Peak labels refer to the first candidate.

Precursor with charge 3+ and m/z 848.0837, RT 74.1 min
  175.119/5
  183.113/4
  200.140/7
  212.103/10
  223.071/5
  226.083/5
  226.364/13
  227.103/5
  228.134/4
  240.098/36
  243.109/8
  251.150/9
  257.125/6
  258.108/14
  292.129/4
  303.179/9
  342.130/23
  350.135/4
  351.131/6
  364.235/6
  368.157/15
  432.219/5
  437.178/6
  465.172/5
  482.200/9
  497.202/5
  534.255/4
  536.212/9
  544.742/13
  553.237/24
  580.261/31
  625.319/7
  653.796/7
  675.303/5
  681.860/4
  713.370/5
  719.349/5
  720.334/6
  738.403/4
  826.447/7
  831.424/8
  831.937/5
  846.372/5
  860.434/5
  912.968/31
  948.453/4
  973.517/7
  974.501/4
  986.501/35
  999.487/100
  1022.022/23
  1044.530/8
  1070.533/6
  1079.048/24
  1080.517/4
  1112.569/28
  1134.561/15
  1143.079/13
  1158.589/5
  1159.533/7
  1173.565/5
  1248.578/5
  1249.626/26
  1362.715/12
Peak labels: y1 175.119; y2 303.179; y3 432.219; y5 675.303; y8 999.487; y9 1112.569; y10 1249.626; y10 2+ 625.319; y11 1362.715; y11 2+ 681.860; y12 2+ 738.403; y14 2+ 912.968; y15 2+ 986.501; y16 2+ 1022.022; y17 2+ 1079.048; y18 2+ 1143.079; b2 258.108; y17-NH3 2+ 1070.533; y18-NH3 2+ 1134.561; b2-H2O 240.098; b3-H2O 368.157; b4-H2O 482.200; b5-H2O 553.237; int(NL-CO) 200.140; int(PN) 212.103; int(NL) 228.134; int(QN) 243.109; int(LH) 251.150; int(QQ) 257.125; int(YE(cam)) 350.135; int(ILH) 364.235; int(FYE(cam)) 497.202
Leading candidate: EQQNAFYE(cam)ILHLPNLNEEQR [0.75]
Neutral mass: 2541.229 Da

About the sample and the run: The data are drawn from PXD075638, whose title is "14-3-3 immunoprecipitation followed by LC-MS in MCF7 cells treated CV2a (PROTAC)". The sample was sourced from Homo sapiens. The peptides come from proteins digested with trypsin. The peptide ions were fragmented by HCD; the mass spectrometer was Orbitrap Exploris 480.